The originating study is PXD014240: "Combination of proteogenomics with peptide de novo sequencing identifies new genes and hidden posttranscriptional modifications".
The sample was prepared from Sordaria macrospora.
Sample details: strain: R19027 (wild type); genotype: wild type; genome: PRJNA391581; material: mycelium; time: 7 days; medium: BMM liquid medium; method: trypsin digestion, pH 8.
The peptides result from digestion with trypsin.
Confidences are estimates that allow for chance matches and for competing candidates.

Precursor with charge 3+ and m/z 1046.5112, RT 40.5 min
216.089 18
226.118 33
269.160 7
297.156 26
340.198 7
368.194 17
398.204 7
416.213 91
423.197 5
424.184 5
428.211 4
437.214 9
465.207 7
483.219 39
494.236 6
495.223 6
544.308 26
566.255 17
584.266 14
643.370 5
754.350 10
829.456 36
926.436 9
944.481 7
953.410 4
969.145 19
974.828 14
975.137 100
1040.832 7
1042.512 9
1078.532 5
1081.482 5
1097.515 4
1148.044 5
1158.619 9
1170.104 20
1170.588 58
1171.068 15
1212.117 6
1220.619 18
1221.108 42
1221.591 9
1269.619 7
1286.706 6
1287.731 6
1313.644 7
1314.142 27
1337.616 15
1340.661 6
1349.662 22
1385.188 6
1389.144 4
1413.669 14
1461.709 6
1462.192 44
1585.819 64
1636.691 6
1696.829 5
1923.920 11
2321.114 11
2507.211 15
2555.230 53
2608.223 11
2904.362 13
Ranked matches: {"NTPGAAADTPSGQQQQPSDKITDWVKPGDK": 0.90}
Mods: none
Monoisotopic mass: 3136.5061 Da
Mass error: +1.8 ppm
Intensity explained: 46%
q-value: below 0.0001
Protein: Glutathione S-transferase omega-like 2 (SMACR_01776, A0A8S9A670)
Precursor neutral mass: 3136.512 Da
Identified fragments:
216.089 18 = unassigned
226.118 33 = int(QP)
269.160 7 = unassigned
297.156 26 = int(PGAA)
340.198 7 = unassigned
368.194 17 = int(PGAAA)
398.204 7 = y4-H2O+
416.213 91 = y4+
423.197 5 = b5-H2O+
424.184 5 = b5-NH3+
428.211 4 = int(PSDK)
437.214 9 = unassigned
465.207 7 = unassigned
483.219 39 = int(PGAAAD)
494.236 6 = b6-H2O+
495.223 6 = b6-NH3+
544.308 26 = y5+
566.255 17 = b7-NH3+
584.266 14 = unassigned
643.370 5 = y6+
754.350 10 = unassigned
829.456 36 = y7+
926.436 9 = unassigned
944.481 7 = y8+
953.410 4 = unassigned
969.145 19 = unassigned
974.828 14 = unassigned
975.137 100 = unassigned
1040.832 7 = p-NH3+++
1042.512 9 = unassigned
1078.532 5 = unassigned
1081.482 5 = unassigned
1097.515 4 = b22++
1148.044 5 = unassigned
1158.619 9 = y10+
1170.104 20 = unassigned
1170.588 58 = unassigned
1171.068 15 = unassigned
1212.117 6 = unassigned
1220.619 18 = y22++
1221.108 42 = unassigned
1221.591 9 = unassigned
1269.619 7 = y23-NH3++
1286.706 6 = y11+
1287.731 6 = unassigned
1313.644 7 = y24++
1314.142 27 = unassigned
1337.616 15 = unassigned
1340.661 6 = y25-NH3++
1349.662 22 = unassigned
1385.188 6 = unassigned
1389.144 4 = unassigned
1413.669 14 = unassigned
1461.709 6 = y28++
1462.192 44 = unassigned
1585.819 64 = y14+
1636.691 6 = unassigned
1696.829 5 = unassigned
1923.920 11 = unassigned
2321.114 11 = unassigned
2507.211 15 = unassigned
2555.230 53 = y23+
2608.223 11 = unassigned
2904.362 13 = unassigned